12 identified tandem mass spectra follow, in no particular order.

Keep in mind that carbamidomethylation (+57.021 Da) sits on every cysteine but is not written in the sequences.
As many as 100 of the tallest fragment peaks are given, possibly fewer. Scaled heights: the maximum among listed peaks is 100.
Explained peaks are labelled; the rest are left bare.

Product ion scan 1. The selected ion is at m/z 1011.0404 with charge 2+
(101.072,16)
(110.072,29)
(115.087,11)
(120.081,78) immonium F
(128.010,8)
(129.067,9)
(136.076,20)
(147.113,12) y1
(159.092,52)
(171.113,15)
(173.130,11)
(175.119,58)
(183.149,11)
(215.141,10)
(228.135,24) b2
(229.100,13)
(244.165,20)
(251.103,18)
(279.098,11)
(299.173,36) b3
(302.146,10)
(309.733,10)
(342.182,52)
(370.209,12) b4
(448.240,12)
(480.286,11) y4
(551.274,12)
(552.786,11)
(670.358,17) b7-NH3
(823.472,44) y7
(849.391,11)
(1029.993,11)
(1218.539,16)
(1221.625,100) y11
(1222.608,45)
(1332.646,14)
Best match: NIAAFLGLPEGDPFVSFVK - probable, 90%

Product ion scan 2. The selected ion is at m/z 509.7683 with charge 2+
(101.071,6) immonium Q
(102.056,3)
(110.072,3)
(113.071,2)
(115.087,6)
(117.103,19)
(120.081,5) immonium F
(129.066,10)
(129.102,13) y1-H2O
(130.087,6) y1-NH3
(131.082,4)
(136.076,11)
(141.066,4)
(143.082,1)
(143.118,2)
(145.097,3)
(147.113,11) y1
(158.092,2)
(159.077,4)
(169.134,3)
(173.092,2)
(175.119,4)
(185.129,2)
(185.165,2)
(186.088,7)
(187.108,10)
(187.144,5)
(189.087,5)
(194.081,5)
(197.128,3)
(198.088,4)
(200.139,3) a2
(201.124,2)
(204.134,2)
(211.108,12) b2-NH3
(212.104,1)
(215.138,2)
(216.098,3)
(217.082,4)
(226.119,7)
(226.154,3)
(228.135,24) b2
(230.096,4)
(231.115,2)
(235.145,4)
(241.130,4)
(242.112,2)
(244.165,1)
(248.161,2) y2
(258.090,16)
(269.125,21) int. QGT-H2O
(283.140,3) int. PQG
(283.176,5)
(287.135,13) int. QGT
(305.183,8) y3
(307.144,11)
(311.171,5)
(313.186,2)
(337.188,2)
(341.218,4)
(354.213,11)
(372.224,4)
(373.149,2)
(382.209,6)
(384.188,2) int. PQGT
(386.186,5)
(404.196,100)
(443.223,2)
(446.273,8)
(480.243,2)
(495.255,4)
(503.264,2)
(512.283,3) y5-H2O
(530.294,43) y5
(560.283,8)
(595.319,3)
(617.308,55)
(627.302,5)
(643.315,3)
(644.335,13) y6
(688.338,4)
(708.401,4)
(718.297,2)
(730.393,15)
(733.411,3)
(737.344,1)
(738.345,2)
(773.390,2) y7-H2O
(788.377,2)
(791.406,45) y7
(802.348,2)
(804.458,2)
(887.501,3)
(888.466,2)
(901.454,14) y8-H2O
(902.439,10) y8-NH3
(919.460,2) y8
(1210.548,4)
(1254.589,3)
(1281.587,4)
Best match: VQFNPQGTK - confident, 99%

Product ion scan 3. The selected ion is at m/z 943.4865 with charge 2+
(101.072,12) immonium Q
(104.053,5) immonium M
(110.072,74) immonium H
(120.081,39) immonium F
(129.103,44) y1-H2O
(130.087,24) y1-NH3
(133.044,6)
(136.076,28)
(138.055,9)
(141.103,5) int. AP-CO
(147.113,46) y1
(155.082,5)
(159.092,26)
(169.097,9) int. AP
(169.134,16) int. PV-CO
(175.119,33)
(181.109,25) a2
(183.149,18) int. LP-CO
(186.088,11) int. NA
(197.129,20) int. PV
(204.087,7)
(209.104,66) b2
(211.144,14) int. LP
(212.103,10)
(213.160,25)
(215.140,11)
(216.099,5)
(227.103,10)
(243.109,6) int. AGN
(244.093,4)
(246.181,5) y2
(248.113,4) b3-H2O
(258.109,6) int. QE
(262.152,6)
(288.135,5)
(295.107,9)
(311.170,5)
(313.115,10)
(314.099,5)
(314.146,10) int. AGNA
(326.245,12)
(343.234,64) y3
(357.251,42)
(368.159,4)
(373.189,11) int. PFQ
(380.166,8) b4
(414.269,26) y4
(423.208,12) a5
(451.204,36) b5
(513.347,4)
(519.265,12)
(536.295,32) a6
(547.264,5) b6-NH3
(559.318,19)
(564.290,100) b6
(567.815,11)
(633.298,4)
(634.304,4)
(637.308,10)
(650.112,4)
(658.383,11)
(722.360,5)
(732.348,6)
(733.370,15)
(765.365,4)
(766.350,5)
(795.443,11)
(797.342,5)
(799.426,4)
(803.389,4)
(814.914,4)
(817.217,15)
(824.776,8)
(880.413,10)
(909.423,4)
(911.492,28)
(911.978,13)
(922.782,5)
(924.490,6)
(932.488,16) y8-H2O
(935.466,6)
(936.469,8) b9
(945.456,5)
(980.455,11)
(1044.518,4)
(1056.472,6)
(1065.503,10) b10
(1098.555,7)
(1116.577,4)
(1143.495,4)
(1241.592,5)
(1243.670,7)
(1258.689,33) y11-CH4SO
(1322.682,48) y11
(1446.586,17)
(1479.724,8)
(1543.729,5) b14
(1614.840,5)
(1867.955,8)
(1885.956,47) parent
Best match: HAGNALPFQEFM[Oxidation]IAPVK - confident, 99%

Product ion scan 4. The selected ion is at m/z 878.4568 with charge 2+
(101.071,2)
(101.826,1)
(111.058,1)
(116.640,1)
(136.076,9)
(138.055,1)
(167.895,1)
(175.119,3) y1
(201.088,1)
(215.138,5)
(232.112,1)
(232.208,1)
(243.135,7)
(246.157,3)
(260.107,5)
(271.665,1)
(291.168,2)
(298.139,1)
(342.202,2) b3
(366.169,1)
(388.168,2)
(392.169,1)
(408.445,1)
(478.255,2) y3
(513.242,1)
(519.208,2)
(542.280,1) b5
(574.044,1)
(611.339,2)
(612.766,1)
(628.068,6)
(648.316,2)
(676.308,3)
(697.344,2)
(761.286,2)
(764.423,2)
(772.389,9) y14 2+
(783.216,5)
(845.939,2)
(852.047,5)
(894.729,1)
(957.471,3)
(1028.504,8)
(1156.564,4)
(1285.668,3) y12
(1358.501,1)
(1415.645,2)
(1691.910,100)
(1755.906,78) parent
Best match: VIEEAPAPGLSVDM[Oxidation]RR - probable, 90%

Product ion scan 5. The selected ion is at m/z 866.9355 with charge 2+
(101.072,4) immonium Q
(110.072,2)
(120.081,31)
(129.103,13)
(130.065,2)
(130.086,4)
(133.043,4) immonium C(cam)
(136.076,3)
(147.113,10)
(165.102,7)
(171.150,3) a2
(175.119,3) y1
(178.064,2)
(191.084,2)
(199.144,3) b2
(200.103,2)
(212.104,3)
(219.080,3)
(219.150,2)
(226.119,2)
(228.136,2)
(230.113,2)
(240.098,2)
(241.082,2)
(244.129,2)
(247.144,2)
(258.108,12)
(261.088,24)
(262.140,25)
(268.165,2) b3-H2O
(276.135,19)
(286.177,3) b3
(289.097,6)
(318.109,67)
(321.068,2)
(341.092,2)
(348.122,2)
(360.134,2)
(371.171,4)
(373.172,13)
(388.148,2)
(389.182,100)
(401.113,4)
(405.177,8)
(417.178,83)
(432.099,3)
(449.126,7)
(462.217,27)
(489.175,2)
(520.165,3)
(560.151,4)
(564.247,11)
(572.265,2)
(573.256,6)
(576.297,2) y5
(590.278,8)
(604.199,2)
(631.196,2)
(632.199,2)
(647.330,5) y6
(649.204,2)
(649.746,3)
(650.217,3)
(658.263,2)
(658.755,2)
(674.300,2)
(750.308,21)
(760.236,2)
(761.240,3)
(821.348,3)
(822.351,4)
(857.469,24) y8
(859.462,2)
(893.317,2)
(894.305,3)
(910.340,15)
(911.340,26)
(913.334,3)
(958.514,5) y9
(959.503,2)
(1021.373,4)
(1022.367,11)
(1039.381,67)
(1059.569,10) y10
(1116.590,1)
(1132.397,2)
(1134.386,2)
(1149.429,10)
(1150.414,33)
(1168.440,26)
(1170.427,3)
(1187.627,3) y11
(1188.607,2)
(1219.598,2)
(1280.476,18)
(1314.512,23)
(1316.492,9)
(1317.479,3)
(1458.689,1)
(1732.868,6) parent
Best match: VVSMEQTTPIALGCAR - probable, 90%

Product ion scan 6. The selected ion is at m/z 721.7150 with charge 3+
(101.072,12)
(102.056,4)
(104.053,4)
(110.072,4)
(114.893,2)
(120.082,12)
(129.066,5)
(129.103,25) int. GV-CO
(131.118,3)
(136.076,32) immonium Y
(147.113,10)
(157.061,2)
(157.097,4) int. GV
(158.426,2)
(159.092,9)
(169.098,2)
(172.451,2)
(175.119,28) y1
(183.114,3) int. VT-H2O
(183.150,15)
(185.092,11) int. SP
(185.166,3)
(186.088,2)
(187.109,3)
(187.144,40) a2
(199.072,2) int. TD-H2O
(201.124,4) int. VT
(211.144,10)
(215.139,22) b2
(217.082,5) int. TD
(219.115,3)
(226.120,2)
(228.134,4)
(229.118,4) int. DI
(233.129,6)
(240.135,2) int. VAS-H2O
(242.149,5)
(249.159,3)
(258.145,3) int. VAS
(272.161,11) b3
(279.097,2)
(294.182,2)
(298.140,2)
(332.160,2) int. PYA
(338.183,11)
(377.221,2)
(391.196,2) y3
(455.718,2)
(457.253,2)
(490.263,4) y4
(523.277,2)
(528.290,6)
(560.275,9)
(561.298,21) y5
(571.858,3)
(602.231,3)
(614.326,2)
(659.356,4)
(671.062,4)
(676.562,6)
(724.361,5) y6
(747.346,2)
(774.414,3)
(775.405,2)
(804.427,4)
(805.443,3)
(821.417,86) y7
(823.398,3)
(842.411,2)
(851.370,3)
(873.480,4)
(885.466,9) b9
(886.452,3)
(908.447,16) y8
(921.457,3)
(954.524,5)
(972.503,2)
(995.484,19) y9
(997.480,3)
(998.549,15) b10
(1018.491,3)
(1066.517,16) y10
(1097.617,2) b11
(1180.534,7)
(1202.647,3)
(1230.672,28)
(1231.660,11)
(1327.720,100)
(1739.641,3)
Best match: TLGVVDKGDIVASSPYAVTDR - confident, 99%

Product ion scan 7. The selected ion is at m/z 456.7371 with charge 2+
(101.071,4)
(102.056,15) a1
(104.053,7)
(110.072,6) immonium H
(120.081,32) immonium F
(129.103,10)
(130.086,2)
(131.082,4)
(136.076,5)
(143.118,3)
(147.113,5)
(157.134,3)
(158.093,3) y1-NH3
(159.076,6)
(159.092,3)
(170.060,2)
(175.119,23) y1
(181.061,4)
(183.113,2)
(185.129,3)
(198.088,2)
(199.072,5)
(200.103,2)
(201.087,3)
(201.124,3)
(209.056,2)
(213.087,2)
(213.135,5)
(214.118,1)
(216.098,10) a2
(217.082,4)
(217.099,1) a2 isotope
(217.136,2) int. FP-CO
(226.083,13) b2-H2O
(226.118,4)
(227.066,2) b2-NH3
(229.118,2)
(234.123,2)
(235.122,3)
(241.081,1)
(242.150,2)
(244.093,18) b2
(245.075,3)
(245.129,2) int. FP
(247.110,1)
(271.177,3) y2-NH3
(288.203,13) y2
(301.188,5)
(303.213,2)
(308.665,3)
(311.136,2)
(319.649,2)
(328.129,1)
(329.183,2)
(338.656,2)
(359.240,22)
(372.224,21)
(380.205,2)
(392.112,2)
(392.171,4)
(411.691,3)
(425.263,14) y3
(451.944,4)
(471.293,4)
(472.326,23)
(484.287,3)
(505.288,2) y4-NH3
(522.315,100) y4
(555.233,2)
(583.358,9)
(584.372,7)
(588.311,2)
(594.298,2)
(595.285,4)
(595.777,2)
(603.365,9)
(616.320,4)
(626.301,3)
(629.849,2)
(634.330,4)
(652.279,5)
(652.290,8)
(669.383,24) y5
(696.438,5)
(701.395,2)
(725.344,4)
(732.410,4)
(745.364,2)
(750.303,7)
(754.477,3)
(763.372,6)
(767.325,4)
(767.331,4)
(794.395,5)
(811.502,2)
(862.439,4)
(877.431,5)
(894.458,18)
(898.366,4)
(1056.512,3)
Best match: ENFPHLR - confident, 99%

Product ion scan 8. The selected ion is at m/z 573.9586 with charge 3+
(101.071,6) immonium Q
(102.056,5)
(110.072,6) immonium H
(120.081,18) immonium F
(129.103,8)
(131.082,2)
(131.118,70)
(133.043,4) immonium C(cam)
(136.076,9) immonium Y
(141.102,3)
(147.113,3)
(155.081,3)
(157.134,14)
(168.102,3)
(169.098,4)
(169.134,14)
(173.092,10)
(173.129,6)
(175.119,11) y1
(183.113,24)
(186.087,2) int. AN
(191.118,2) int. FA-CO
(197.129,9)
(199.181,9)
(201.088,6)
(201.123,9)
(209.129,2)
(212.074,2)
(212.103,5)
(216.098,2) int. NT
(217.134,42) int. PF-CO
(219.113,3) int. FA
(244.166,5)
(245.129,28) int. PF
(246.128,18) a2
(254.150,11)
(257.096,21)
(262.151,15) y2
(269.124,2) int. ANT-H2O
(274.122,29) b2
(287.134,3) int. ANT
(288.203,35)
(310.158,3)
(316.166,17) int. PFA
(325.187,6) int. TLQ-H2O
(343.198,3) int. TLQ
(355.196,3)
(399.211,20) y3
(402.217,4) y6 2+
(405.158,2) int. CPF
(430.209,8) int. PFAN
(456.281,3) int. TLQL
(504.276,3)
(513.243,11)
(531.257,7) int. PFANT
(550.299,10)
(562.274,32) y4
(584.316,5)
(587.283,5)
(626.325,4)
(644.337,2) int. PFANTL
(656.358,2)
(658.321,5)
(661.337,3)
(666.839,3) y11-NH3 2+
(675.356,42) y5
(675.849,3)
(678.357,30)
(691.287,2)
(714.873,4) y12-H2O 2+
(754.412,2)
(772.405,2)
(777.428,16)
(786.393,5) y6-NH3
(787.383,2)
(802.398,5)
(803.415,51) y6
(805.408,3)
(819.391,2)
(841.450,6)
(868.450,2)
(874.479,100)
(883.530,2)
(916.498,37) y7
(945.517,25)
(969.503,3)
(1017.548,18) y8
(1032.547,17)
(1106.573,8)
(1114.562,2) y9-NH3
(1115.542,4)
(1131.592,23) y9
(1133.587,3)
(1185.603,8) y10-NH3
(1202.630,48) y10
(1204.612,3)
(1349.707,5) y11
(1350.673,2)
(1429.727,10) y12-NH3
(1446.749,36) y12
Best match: LCPFANTLQLYHSR - confident, 99%

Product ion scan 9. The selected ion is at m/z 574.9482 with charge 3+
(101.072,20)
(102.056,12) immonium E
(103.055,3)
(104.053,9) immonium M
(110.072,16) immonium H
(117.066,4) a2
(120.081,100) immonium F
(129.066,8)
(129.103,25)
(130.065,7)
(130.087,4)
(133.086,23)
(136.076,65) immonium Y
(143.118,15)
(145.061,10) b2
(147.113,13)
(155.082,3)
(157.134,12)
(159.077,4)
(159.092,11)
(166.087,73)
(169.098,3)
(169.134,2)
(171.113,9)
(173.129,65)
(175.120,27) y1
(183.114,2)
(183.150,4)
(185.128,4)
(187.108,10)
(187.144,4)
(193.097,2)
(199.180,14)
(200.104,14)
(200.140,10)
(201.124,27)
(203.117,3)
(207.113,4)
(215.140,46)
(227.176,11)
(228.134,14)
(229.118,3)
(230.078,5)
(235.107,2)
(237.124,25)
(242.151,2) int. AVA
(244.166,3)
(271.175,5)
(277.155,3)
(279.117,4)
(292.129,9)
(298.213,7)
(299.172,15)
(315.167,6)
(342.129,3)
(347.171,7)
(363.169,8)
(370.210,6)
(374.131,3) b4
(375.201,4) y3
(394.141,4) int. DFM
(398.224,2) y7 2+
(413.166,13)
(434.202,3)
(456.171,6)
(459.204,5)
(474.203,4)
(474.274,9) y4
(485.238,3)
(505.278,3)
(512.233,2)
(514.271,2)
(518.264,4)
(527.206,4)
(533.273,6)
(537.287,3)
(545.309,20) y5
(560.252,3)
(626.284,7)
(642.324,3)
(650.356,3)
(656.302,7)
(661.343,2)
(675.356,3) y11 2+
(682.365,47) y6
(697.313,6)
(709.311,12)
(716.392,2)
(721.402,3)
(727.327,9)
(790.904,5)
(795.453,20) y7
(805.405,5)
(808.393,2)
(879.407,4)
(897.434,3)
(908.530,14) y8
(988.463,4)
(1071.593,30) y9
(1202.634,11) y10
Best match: SGNDFMYLLHAVAER - confident, 99%

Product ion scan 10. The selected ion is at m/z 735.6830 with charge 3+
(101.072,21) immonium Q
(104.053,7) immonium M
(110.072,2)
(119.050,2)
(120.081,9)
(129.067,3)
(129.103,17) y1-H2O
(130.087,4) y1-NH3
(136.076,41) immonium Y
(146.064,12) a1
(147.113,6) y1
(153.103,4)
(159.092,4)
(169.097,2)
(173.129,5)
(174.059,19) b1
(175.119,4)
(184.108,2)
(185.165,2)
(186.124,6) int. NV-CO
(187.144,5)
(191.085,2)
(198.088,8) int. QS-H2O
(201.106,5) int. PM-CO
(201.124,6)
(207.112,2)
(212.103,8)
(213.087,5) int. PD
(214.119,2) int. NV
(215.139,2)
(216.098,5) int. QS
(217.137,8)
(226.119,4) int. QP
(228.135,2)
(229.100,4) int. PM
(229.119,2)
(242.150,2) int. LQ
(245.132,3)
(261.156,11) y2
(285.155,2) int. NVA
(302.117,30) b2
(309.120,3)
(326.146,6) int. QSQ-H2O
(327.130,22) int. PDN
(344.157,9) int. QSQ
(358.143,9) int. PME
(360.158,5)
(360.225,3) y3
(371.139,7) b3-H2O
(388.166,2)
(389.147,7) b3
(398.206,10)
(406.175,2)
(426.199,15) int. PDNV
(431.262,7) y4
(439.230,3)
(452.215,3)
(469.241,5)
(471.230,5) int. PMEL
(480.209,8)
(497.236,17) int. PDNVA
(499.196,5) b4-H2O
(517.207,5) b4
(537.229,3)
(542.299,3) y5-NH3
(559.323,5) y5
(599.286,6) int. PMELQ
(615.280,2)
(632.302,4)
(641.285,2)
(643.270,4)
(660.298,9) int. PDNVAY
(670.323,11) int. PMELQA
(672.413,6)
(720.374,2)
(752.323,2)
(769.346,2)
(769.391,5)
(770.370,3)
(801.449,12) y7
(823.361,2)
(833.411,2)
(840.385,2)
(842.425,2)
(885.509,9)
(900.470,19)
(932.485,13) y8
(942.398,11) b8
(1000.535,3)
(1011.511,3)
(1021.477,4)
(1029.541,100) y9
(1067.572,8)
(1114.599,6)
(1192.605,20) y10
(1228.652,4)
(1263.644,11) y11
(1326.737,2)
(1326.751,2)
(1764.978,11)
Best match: [Acetyl]-MQSQPDNVAYPMELQAVNK - confident, 99%

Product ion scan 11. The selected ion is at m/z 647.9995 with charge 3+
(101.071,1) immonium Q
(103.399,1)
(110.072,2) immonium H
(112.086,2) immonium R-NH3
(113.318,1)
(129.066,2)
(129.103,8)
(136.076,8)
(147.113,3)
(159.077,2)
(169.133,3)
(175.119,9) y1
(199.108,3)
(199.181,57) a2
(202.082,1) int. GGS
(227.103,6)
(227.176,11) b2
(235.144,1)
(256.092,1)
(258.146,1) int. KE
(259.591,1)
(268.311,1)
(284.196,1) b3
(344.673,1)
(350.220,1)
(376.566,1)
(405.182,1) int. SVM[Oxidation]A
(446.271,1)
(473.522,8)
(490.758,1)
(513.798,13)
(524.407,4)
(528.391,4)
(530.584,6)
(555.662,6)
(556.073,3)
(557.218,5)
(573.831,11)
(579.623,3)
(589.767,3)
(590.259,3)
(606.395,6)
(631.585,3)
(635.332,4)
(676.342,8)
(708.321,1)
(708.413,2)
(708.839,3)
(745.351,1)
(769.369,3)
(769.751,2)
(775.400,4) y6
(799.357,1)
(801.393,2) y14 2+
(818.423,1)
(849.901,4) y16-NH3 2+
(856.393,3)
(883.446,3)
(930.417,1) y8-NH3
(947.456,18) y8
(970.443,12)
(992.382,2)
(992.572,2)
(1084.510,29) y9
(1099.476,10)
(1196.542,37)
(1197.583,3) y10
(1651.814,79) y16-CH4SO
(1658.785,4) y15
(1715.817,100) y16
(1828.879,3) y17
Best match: LIGGSVM[Oxidation]AIHGDKEQSQR - confident, 99%

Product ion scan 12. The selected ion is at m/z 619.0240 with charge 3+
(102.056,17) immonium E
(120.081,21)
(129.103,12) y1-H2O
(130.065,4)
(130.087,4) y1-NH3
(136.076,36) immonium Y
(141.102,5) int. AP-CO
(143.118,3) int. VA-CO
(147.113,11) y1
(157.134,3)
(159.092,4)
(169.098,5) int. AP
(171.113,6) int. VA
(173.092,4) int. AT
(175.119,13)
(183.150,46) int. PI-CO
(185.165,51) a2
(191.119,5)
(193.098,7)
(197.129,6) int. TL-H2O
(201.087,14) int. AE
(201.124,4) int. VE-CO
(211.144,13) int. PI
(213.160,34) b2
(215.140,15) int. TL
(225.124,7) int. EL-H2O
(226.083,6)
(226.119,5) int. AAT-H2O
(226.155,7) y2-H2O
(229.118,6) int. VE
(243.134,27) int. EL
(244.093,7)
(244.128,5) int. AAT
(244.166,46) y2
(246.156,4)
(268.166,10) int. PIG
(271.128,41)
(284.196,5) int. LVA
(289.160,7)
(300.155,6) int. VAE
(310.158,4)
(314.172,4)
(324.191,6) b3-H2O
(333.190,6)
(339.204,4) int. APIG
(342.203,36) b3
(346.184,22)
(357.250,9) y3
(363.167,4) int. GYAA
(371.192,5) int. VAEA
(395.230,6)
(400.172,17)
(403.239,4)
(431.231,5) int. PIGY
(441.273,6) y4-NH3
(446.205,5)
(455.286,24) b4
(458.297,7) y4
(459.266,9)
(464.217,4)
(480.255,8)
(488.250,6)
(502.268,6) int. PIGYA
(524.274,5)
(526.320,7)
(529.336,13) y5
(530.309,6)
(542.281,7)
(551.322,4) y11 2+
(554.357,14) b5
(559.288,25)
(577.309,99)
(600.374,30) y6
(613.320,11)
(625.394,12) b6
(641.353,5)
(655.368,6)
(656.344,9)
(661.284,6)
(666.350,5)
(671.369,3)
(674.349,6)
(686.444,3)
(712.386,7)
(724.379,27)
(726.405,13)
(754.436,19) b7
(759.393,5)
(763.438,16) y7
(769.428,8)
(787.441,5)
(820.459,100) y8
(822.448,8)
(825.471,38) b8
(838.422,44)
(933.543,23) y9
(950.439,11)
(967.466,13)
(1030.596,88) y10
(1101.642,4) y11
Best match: LVELVAEAPIGYAATLPK - confident, 99%

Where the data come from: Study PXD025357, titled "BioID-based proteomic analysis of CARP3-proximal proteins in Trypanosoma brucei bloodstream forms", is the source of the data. Sample organism: Trypanosoma brucei. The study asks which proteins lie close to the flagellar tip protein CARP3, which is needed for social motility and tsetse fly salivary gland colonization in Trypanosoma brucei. The digest was prepared with trypsin. Acquisition instrument: Q Exactive. Processing: isotope clusters collapsed and converted to charge 1; other peaks left as measured.